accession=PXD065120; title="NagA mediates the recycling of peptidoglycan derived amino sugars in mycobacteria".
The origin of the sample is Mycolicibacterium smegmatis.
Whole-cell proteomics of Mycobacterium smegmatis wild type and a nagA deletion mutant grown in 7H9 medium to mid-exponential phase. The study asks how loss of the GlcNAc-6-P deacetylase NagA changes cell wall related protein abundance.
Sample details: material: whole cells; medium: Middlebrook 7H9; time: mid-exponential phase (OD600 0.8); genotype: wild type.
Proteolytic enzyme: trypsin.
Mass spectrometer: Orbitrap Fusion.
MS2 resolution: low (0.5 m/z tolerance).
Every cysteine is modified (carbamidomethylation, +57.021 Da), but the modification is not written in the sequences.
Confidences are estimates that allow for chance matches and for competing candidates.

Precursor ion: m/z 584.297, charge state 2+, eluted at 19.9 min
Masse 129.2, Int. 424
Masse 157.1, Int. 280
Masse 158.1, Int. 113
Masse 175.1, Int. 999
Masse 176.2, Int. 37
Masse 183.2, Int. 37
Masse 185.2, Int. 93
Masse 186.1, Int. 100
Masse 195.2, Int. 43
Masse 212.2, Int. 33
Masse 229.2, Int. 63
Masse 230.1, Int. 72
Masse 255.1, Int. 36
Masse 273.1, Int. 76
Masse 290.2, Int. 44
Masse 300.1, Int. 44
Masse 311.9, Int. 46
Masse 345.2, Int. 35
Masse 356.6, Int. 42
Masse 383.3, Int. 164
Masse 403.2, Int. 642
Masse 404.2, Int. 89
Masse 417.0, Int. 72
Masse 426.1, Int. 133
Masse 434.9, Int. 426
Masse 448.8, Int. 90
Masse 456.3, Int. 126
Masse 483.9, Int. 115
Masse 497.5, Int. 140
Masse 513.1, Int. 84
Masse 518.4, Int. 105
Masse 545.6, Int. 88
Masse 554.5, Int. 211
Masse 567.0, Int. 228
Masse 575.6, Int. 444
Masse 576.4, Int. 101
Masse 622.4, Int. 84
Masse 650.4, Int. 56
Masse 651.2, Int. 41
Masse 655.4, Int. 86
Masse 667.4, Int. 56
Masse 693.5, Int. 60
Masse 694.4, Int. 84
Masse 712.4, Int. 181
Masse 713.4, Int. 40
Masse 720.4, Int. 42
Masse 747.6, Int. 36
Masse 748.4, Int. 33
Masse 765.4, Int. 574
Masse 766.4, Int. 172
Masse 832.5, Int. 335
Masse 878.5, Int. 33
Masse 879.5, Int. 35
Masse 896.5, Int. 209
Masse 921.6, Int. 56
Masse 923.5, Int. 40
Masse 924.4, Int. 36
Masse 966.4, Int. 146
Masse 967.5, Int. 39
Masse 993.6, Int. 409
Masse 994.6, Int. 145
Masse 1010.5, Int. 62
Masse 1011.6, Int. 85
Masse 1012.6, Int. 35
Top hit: AIDRGHDLDR (firm, 99%)
PTMs: none; Molecular formula: C47H78N18O17; Theoretical neutral mass: 1166.5792 Da; Share of listed intensity explained: 63%; Bonds covered: 8 of 9; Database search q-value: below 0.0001; Species: Mycolicibacterium smegmatis; Observed mass: 1166.579 Da; Order not shown by the fragments: A1-I2
Explained peaks: y1 = 175.1; y2 = 290.2; y3 = 403.2; y4 = 518.4; y5 = 655.4; y6 = 712.4; y7++ = 434.9; b2 = 185.2; b3 = 300.1; b4 = 456.3; b6 = 650.4; b7 = 765.4; b7++ = 383.3; b8 = 878.5; b9 = 993.6; b9++ = 497.5; y2-NH3 = 273.1; y6-H2O = 694.4; y8-NH3 = 966.4; b7-H2O = 747.6; a6 = 622.4; a2 or y1-H2O = 157.1; precursor-H2O++ = 575.6; y3 iso1 = 404.2; y6 iso1 = 713.4; b7 iso1 = 766.4; y8-NH3 iso1 = 967.5; b9 iso1 = 994.6